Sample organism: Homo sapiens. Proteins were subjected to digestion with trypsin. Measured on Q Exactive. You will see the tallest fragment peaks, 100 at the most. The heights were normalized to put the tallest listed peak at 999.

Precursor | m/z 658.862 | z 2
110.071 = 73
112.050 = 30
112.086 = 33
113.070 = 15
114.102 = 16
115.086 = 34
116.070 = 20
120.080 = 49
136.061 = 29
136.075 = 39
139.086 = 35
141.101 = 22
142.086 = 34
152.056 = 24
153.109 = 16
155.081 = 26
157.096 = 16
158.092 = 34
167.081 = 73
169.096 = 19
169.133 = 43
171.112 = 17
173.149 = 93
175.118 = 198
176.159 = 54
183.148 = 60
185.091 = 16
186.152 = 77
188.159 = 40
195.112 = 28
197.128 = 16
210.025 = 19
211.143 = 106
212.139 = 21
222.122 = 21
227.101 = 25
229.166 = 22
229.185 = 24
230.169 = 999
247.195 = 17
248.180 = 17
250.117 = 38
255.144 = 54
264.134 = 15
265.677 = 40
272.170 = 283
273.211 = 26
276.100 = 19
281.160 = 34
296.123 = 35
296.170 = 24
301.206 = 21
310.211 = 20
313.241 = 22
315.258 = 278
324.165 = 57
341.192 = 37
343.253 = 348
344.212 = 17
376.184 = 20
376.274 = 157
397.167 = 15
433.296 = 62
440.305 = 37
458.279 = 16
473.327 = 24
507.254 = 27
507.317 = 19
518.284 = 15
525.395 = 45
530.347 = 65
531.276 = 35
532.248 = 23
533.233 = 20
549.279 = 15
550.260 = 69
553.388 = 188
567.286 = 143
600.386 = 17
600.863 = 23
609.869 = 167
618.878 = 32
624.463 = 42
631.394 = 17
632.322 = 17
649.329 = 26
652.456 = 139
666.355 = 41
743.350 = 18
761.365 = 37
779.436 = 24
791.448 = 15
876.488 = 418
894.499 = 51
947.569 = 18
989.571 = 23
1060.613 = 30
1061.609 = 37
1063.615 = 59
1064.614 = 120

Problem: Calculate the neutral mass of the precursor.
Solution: The neutral mass is 1315.709 Da, from (m/z − 1.00728) × 2.

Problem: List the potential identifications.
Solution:
* [+229.1629]-LPLVPES[+79.9663]PR (prob. 99%)

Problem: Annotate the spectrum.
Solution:
- imm. R-NH3, 112.086
- y1-NH3, 158.092
- y1, 175.118
- tag ion, 230.169
- y2-NH3, 255.144
- y2, 272.170
- internal PLV, 310.211
- a1, 315.258
- y3-H3PO4, 341.192
- b1, 343.253
- b2, 440.305
- a3, 525.395
- b3, 553.388
- y5-H3PO4, 567.286
- p-H3PO4^2, 609.869
- a4, 624.463
- b4, 652.456
- y6-H3PO4, 666.355
- y7-H3PO4, 779.436
- y8-H3PO4, 876.488
- b7-H3PO4, 947.569

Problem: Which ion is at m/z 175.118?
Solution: The signal at m/z 175.118 is annotated y1: the last residue (R), charge 1+.

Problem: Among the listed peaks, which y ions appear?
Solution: y1 and y2.

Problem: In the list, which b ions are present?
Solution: b1, b2, b3 and b4.

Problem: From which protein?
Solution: Zinc finger C3HC-type protein 1 (ZC3HC1, Q86WB0), residues 315 to 323.